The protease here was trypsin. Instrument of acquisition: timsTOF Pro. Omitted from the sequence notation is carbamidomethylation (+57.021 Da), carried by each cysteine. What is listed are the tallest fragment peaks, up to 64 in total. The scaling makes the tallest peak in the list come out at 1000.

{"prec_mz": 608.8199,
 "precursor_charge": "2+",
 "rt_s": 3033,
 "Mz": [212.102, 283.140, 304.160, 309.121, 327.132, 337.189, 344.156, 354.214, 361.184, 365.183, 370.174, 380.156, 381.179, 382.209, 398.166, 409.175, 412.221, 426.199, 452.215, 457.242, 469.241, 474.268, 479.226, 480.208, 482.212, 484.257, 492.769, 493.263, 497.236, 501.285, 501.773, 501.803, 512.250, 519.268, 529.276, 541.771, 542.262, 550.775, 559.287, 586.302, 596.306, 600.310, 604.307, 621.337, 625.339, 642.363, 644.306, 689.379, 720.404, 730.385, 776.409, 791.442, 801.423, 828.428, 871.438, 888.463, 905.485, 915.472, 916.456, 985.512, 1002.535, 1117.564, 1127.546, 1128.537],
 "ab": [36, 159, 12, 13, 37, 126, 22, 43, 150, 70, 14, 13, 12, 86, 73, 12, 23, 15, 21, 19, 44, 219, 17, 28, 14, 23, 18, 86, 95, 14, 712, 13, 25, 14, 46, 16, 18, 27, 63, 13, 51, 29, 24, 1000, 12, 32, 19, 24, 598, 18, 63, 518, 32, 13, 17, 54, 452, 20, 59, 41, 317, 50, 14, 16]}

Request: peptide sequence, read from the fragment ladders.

Precursor (2+) at m/z 608.8199: neutral mass 1215.625 Da.

With water plus a proton (19.018) as the starting point, the y ladder from the C-terminus reads:
y2 304.160: +285.142 = a gap (could be E + R, or V + W, in either order)
y3 361.184: +57.024 = G
y4 474.268: +113.084 = L/I
y5 621.337: +147.069 = F
y6 720.404: +99.067 = V
y7 791.442: +71.038 = A
y8 905.485: +114.043 = N
y9 1002.535: +97.050 = P
y10 1117.564: +115.029 = D
Remaining mass between the last y ion and MH+: 99.07 = V

Starting from a proton (1.007), the b series reads from the N-terminus:
b ion 426.199: +425.192 = a stretch that the mass alone does not identify
b ion 497.236: +71.037 = A
b ion 596.306: +99.070 = V

What the steps support is VDPNAVFLG[285.142 Da]; they leave the rest open. L is written for L/I.

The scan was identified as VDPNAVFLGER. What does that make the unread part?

ER weighs 285.144, for the gap of 285.142.
Total: 1215.625 Da calculated, 1215.625 Da from the precursor.

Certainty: firm, 99%
Fragment ions:
y2: 304.160
y3: 361.184
y4: 474.268
y5: 621.337
y6: 720.404
y7: 791.442
y8: 905.485
y9: 1002.535
y9++: 501.773
y10: 1117.564
y10++: 559.287
b4: 426.199
b5: 497.236
b6: 596.306
y3-NH3: 344.156
y4-NH3: 457.242
y5-NH3: 604.307
y8-NH3: 888.463
y9-NH3: 985.512
y9-H2O++: 492.769
y9-NH3++: 493.263
y10-NH3++: 550.775
b4-NH3: 409.175
b5-H2O: 479.226
b5-NH3: 480.208
a5: 469.241
p-NH3++: 600.310
internal PN: 212.102
internal PNA: 283.140
internal DPN: 327.132
internal PNAV: 382.209
internal DPNA: 398.166
internal PNAVF: 529.276
internal PNAVFL: 642.363